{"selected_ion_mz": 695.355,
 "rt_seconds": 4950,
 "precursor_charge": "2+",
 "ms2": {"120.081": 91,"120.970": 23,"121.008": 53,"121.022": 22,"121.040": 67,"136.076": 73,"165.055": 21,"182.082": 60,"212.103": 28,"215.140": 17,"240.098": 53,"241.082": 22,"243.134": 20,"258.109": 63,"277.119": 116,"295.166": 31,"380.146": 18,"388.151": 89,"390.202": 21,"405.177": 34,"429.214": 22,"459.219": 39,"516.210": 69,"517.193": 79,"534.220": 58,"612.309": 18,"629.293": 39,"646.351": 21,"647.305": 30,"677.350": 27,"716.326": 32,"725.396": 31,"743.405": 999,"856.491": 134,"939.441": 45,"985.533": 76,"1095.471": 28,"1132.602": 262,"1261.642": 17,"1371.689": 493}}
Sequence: QEFEIPTGREAL (99%)
Modified residues: none; Theoretical neutral mass: 1388.6936 Da; Share of listed intensity explained: 69%; Cleavages seen: 6 of 11; Protein match: ABI gene family member 3 (ABI3, Q9P2A4); Position in protein: 8-19; Organism: Homo sapiens; Neutral mass: 1388.695 Da
Identified fragments: {"646.35": "y(6)", "743.41": "y(7)", "856.49": "y(8)", "985.53": "y(9)", "1132.60": "y(10)", "1261.64": "y(11)", "258.11": "b(2)", "405.18": "b(3)", "534.22": "b(4)", "647.31": "b(5)", "725.40": "y(7)-H2O", "240.10": "b(2)-H2O", "241.08": "b(2)-NH3", "388.15": "b(3)-NH3", "516.21": "b(4)-H2O", "517.19": "b(4)-NH3", "629.29": "b(5)-H2O", "215.14": "int. EI-CO", "243.13": "int. EI", "277.12": "int. EF", "390.20": "int. FEI", "612.31": "int. PTGREA", "120.08": "imm. F"}
Looks chimeric with: YTDAPPAYSELY, 2+, precursor 695.32. Ions: y(1) 182.08, y(2) 295.17, b(3) 380.15, b(7) 716.33, y(8) 939.44, b(10) 1095.47

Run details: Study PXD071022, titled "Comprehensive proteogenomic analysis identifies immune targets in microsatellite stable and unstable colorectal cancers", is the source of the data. The analysed material came from Homo sapiens. Recorded for this sample: material: primary tumor tissue (colon); clinical group: colorectal adenocarcinoma; extract: HLA class I peptides (W6/32 immunoprecipitation). Take into account that no protease digestion was applied to these peptides. The data come from Orbitrap Ascend.